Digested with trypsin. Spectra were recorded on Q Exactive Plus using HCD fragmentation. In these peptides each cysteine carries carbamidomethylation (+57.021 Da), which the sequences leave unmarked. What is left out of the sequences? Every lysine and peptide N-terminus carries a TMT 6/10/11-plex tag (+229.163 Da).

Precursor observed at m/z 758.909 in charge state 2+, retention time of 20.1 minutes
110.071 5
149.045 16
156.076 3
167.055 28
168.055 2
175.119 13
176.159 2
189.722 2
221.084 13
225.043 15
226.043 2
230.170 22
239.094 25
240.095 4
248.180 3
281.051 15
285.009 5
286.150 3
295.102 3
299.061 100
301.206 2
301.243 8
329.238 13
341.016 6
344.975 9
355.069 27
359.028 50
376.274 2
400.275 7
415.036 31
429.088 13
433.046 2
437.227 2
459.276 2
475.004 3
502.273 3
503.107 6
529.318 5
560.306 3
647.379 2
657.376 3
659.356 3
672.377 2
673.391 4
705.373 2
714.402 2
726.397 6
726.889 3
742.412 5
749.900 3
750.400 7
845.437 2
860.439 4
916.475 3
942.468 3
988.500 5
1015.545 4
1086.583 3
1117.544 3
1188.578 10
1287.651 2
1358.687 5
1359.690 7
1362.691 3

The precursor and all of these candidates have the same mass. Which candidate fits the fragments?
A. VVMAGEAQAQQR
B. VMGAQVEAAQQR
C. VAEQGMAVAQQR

Option C. b and y ion matches: 6 for A, 6 for B and 16 for C.

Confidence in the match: 0.99
Ion assignments:
- y1+, 175.119
- whole tag, 230.170
- y2-NH3+, 286.150
- a1+, 301.243
- b1+, 329.238
- b2+, 400.275
- y4+, 502.273
- b3+, 529.318
- b4+, 657.376
- y6+, 672.377
- b5+, 714.402
- p-H2O++, 749.900
- p-NH3++, 750.400
- b6+, 845.437
- y8+, 860.439
- b7+, 916.475
- y9+, 988.500
- b8+, 1015.545
- b9+, 1086.583
- y10+, 1117.544
- y11+, 1188.578